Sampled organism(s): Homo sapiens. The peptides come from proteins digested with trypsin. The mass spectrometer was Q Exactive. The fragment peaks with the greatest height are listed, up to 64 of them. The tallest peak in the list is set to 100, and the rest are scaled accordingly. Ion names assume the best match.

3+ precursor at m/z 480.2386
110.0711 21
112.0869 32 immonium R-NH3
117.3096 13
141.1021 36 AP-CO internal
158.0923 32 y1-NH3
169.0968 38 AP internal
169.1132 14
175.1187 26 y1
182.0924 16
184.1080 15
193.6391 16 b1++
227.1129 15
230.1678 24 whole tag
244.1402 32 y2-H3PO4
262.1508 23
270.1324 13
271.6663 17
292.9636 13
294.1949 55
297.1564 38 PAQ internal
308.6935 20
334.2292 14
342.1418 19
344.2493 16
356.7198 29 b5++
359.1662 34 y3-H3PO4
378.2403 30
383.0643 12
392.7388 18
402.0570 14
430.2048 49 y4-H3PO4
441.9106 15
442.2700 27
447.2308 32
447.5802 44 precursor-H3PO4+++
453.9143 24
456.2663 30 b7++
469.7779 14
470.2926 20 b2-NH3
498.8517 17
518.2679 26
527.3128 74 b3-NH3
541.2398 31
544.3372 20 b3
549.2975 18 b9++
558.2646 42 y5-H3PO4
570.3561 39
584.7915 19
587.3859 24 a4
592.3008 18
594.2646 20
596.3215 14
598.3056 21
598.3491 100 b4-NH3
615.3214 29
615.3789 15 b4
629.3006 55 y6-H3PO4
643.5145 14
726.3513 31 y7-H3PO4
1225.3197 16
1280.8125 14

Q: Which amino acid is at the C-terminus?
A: Arginine, R.

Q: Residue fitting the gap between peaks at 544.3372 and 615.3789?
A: Here the gap is 71.0417, a match for alanine (A) with its residue mass of 71.0371.

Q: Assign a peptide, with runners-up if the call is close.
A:
#1 [TMT6plex]-RTGAPAQADS[Phospho]R (0.99)

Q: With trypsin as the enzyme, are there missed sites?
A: It contains 1, located after R1.

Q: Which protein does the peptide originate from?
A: Transcription factor BTF3 (BTF3, P20290), residues 3 to 13.